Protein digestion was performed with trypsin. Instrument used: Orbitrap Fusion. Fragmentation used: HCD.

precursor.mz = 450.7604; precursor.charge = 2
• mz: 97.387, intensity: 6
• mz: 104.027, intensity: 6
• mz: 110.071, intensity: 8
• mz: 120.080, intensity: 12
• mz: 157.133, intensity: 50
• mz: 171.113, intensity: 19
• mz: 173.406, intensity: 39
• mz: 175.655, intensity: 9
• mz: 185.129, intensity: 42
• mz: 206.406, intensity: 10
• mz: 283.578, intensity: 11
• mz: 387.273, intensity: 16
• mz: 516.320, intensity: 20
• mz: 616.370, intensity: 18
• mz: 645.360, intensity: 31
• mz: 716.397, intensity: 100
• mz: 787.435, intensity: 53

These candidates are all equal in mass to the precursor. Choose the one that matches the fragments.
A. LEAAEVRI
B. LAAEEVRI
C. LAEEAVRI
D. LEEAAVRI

Answer B: LAAEEVRI.

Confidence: 0.99
Ions assigned: 157.133: a_2, 185.129: b_2, 387.273: y_3, 516.320: y_4, 645.360: y_5, 716.397: y_6, 787.435: y_7